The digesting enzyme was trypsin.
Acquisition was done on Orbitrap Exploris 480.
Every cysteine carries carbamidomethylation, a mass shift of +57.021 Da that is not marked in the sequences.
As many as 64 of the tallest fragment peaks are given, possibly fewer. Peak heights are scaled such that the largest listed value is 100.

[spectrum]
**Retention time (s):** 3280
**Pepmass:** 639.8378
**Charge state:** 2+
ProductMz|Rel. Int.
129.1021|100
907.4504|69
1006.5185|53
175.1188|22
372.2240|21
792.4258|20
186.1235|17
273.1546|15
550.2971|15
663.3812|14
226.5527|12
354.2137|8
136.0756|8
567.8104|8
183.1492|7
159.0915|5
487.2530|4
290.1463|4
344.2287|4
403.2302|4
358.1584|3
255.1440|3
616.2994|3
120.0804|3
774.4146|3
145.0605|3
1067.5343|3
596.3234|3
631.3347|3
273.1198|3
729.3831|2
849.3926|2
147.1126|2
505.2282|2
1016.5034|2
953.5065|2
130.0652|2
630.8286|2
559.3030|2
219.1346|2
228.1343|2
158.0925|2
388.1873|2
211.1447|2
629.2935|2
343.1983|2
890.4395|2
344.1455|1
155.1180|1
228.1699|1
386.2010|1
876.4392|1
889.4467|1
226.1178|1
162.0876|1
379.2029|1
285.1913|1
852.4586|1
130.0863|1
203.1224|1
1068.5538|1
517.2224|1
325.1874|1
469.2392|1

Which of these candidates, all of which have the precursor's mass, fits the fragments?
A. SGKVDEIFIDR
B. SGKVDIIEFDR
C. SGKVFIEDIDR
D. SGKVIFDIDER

A: SGKVDEIFIDR.

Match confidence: high, 99%
Peak identities: imm(F) at 120.0804, b2 at 145.0605, y1-17 at 158.0925, y1 at 175.1188, int GK at 186.1235, int KV at 228.1699, b3-18 at 255.1440, y2-17 at 273.1198, b3 at 273.1546, int GKV at 285.1913, y2 at 290.1463, int KVD at 343.1983, int VDE at 344.1455, a4 at 344.2287, b4-18 at 354.2137, int DEI at 358.1584, b4 at 372.2240, y3-17 at 386.2010, y3 at 403.2302, b5-18 at 469.2392, b5 at 487.2530, int DEIF at 505.2282, y4 at 550.2971, y9-17^2 at 559.3030, y9^2 at 567.8104, y10^2 at 596.3234, b6 at 616.2994, precursor-18^2 at 630.8286, precursor-18^2 13C at 631.3347, y5 at 663.3812, b7 at 729.3831, y6-18 at 774.4146, y6 at 792.4258, b8 at 876.4392, y7-18 at 889.4467, y7 at 907.4504, y8 at 1006.5185